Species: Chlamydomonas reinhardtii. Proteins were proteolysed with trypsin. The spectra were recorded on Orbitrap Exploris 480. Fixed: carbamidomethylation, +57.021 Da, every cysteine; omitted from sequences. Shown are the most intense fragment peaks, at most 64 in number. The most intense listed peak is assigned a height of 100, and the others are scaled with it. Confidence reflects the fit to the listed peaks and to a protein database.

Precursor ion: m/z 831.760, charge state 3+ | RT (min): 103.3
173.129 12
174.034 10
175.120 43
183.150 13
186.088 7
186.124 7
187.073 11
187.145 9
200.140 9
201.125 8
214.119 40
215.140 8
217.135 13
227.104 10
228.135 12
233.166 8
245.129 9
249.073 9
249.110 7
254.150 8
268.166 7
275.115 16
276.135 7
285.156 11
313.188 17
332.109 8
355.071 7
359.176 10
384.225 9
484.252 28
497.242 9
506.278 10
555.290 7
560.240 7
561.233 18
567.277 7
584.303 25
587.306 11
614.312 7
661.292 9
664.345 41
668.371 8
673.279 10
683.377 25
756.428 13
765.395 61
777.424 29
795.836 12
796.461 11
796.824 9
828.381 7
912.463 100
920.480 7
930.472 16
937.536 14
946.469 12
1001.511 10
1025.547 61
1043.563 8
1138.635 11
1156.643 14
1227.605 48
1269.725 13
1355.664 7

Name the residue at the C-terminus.
R, arginine.

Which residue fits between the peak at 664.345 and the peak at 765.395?
Spacing 101.050 -> threonine (T), residue mass 101.048.

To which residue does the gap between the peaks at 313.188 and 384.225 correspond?
Spacing 71.037 -> alanine (A), residue mass 71.037.

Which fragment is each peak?
y1 +R = 175.120, y4 +LMS = 506.278, y6 +GT = 664.345, y7 +T = 765.395, y8 +F = 912.463, y9 +L = 1025.547, y10 +L = 1138.635, b2 +VN = 214.119, b3 +V = 313.188, b4 +A = 384.225, b6 +EA = 584.303, b7 +V = 683.377, b8 +I = 796.461, b13 = 1355.664, y2-NH3 = 245.129, b6-NH3 = 567.277, a2 = 186.124, IT-CO internal = 187.145, NL-CO internal = 200.140, IT internal = 215.140, NL internal = 228.135, NVA internal = 285.156, TDD internal = 332.109

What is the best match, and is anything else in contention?
VNVAEAVITDDNNLLFTGTLMSR
Chance of being right: 99%

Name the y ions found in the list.
y1, y4, y6, y7, y8, y9 and y10.

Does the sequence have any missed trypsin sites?
Missed sites: 0.

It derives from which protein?
NAD(P)-binding domain-containing protein (CHLRE_13g578650v5, A0A2K3D072), residues 309 to 331.

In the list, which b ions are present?
b2, b3, b4, b6, b7, b8 and b13.